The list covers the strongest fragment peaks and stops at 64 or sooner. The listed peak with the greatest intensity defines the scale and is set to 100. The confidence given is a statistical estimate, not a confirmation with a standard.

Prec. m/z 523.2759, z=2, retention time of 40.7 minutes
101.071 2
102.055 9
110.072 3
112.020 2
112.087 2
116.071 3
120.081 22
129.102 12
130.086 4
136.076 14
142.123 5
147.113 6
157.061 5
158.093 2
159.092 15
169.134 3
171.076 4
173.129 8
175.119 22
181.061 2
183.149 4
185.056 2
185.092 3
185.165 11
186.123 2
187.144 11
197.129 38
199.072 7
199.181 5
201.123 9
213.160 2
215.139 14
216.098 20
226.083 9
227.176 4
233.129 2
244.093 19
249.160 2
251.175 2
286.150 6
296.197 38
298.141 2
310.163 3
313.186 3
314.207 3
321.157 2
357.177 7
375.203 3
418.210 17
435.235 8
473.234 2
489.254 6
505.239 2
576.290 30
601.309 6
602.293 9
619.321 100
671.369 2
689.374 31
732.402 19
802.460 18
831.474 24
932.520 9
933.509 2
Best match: NELISWQR - secure
PTMs: none
Elemental formula: C46H72N14O14
Share of listed intensity explained: 36%
From protein: Uncharacterized protein (TPE_2770, S5ZRC1)
Residues the ladder does not order: N1-E2, W6-Q7
Ion assignments:
101.071  immonium Q
102.055  immonium E
112.087  immonium R-NH3
158.093  y1-NH3
159.092  immonium W
175.119  y1
216.098  a2
226.083  b2-H2O
244.093  b2
286.150  y2-NH3
296.197  int LIS-H2O
314.207  int LIS
357.177  b3
489.254  y3
576.290  y4
671.369  y5-H2O
689.374  y5
802.460  y6

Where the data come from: Experimental condition: organism: Treponema pedis; material: cell pellet. Proteolysis was carried out with trypsin. Mass spectrometer: Q Exactive.